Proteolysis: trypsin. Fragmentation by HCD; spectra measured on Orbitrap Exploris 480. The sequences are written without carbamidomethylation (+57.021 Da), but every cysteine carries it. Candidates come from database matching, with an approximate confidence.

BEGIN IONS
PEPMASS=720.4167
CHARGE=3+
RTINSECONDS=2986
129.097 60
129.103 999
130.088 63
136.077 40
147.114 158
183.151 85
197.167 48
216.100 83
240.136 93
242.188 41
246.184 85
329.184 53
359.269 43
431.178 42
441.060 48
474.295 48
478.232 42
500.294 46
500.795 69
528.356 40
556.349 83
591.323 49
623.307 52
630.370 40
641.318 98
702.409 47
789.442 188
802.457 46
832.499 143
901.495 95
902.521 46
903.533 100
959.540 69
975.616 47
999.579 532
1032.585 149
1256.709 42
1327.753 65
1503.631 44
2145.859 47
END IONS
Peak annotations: {"y1": 147.114, "y2": 246.184, "y3": 359.269, "y4": 474.295, "y6": 702.409, "y7": 789.442, "y8": 902.521, "y9": 999.579, "y9²⁺": 500.294, "y11": 1256.709, "y12": 1327.753, "y14²⁺": 802.457, "y17²⁺": 959.540, "b2": 242.188, "b5": 556.349, "b7": 832.499, "b8": 903.533, "b9": 1032.585, "y1-H2O": 129.103, "y1-NH3": 130.088, "a5": 528.356, "SQ internal": 216.100, "LSQ internal": 329.184, "SIDD internal": 431.178, "SQVY internal": 478.232, "PLSIDD internal": 641.318, "Imm-Y": 136.077}
Peptide: KLSQVYIAEKPLSIDDIVK
Confidence in the match: 99%
PTMs: none
Formula: C99H167N23O30
Monoisotopic mass: 2158.2249 Da
Intensity explained: 81%